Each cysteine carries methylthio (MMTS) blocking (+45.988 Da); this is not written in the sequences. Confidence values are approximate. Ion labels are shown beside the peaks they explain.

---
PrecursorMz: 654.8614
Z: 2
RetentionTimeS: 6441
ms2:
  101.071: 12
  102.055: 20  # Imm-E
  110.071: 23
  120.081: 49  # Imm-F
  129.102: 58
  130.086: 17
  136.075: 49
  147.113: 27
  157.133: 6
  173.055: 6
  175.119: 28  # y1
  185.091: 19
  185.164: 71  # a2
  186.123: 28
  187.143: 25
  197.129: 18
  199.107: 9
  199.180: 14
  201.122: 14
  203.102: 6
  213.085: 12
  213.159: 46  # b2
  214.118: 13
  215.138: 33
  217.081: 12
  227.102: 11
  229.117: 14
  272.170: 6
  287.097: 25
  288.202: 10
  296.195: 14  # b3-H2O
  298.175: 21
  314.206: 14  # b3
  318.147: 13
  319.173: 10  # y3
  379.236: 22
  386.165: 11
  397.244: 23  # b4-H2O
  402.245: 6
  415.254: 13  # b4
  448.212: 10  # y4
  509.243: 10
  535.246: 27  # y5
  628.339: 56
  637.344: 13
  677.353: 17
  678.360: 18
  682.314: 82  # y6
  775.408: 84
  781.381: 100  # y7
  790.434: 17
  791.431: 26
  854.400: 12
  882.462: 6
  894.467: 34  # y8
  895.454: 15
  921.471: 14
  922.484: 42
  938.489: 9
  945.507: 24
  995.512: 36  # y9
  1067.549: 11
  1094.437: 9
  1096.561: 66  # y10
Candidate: VLTTIVFSESGR (99%)
Chemical formula: C58H97N15O19; Monoisotopic mass: 1307.7085 Da; Explained intensity: 41%; Bonds covered: 9 of 11; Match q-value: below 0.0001; Source protein: U3 small nucleolar RNA-associated protein 20 (UTP20, P35194); Taxon: Saccharomyces cerevisiae

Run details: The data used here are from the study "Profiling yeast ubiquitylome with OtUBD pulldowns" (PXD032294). Species sampled: Saccharomyces cerevisiae. Sample details: material: whole cell lysate, affinity pulldown eluate; medium: YPD; time: mid-exponential phase. Digest: trypsin. Instrument | Q Exactive.